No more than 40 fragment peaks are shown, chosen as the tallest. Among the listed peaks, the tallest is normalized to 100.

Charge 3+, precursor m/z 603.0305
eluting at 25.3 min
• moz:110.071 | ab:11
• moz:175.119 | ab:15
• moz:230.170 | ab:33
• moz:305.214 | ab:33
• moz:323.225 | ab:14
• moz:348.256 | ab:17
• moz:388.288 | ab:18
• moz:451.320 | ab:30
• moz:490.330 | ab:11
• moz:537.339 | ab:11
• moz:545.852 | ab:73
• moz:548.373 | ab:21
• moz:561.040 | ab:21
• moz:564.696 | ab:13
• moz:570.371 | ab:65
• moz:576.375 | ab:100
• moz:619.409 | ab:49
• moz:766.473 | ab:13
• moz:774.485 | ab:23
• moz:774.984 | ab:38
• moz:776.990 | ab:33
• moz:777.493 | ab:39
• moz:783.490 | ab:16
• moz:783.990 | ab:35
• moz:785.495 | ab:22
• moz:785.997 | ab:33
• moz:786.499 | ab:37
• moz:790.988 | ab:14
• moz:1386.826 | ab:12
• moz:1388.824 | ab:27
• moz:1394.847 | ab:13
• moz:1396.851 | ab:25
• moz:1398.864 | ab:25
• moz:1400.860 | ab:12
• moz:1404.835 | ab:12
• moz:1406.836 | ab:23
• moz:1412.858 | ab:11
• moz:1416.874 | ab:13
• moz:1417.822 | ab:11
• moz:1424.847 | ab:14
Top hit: [TMTpro]-K[TMTpro]QRS[Phospho]PAK[TMTpro] (prob. 0.90)
Modifications: a TMTpro tag on the N-terminus, a TMTpro tag on K1, phosphorylation on S4 and a TMTpro tag on K7
Chemical formula: C58[13C]21H139N16[15N]6O22P
Calculated mass: 1806.0699 Da
Bonds covered: 2 of 6
From protein: Zinc finger protein 148 (ZNF148, Q9UQR1)
What each peak is: intact tag (305.214), y1 (451.320), b4-H3PO4++ (545.852), precursor-H3PO4+++ (570.371), y3 (619.409)

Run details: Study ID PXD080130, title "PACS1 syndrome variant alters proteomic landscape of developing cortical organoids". Sample source (organism): Homo sapiens. Experimental condition: material: cortical organoids. Peptides were generated by digestion with trypsin. Spectra were recorded on Orbitrap Fusion Lumos using HCD fragmentation.